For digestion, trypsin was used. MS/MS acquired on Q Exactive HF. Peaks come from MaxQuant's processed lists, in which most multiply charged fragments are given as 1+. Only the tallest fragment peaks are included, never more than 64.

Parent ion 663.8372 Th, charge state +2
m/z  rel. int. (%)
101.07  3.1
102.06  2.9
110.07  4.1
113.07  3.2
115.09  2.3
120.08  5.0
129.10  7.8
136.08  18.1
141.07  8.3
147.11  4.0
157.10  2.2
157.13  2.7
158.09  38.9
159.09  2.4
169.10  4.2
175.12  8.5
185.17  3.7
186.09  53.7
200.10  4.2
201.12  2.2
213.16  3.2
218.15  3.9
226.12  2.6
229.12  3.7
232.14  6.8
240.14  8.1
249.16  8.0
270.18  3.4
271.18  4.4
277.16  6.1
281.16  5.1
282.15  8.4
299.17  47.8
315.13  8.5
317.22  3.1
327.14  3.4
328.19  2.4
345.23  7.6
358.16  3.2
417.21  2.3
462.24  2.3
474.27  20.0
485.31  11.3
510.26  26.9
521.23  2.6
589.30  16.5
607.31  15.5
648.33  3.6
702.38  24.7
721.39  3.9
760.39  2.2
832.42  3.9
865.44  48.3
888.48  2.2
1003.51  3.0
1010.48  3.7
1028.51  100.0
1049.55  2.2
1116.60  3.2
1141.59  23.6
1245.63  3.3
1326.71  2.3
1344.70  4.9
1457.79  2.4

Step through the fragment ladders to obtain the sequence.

Precursor: m/z 663.8372; charge: 2+; neutral mass: 1325.660 Da.

y series, C-terminal end first, starting from the mass of water plus a proton (19.018):
y1 175.12: +156.10 = R
y2 232.14: +57.02 = G
y3 345.23: +113.09 = L/I
y4 474.27: +129.04 = E
y5 589.30: +115.03 = D
y6 702.38: +113.08 = L/I
y7 865.44: +163.06 = Y
y8 1028.51: +163.07 = Y
y9 1141.59: +113.08 = L/I
From the last y ion to the intact peptide (MH+): 185.08 = maybe A + N, or G + Q; order not shown

Take a proton (1.007) as the start and read the b series from the N-terminus:
b2 186.09: +185.08 = maybe A + N, or G + Q; order not shown
b3 299.17: +113.08 = L/I
b4 462.24: +163.07 = Y

What the steps support is <185.08>LYYLDELGR; they leave the rest open. L is written for L/I.

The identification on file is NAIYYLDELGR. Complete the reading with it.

- NA: calculated 185.080, observed 185.08
The peptide's calculated mass is 1325.662 Da.

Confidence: near certain, 99%
Peak annotations: imm. E (102.06), imm. Y (136.08), a2 (158.09), a2 13C (159.09), y1 (175.12), b2 (186.09), LD-CO internal (201.12), LD internal (229.12), y2 (232.14), IY-CO internal (249.16), a3 (271.18), IY internal (277.16), b3-H2O (281.16), b3-NH3 (282.15), b3 (299.17), YY internal (327.14), y3 (345.23), LDE internal (358.16), b4 (462.24), y4 (474.27), YLDE internal (521.23), y5 (589.30), y6 (702.38), y7 (865.44), y8 (1028.51), y9 (1141.59)